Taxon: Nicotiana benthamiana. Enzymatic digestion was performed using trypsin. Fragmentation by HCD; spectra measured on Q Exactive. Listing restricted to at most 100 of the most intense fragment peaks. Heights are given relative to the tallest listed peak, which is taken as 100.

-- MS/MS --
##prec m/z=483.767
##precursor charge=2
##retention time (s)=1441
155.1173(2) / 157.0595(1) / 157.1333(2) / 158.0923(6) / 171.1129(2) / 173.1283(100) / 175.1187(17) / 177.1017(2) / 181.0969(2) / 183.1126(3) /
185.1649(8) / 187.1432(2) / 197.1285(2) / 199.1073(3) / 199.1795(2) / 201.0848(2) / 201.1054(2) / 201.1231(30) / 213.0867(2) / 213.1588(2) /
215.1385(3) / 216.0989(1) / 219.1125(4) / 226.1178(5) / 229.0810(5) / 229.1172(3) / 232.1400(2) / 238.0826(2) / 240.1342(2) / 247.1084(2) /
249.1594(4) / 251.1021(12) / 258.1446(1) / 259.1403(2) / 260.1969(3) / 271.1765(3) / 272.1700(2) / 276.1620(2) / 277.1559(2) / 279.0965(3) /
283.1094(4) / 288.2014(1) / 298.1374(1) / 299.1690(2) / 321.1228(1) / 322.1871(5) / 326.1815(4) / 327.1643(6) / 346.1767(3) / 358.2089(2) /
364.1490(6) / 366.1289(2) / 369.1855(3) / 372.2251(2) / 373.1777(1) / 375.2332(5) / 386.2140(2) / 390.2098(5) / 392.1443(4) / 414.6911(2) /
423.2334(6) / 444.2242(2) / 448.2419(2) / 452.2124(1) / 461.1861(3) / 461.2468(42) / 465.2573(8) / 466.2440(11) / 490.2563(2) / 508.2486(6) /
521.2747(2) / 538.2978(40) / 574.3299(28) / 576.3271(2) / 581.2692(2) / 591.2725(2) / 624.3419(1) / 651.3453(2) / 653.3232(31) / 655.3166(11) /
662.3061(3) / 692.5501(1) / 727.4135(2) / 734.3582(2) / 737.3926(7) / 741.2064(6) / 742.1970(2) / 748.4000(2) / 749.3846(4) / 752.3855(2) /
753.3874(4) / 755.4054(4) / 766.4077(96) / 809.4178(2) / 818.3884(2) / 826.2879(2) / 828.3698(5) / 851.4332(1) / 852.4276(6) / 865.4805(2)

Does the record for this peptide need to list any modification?
No.

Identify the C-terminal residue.
Arginine, i.e. R.

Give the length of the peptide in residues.
It contains 8 residues.

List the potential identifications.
{"TVLDYSLR": "99%"}

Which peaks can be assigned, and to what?
158.0923 -> y1-NH3 | 173.1283 -> a2 | 175.1187 -> y1 | 183.1126 -> b2-H2O | 185.1649 -> internal VL-CO | 201.1231 -> b2 | 213.1588 -> internal VL | 229.1172 -> internal LD | 251.1021 -> internal YS | 271.1765 -> y2-NH3 | 279.0965 -> internal DY | 288.2014 -> y2 | 327.1643 -> y5++ | 358.2089 -> y3-NH3 | 366.1289 -> internal DYS | 375.2332 -> y3 | 521.2747 -> y4-NH3 | 538.2978 -> y4 | 653.3232 -> y5 | 748.4000 -> y6-H2O | 749.3846 -> y6-NH3 | 766.4077 -> y6 | 865.4805 -> y7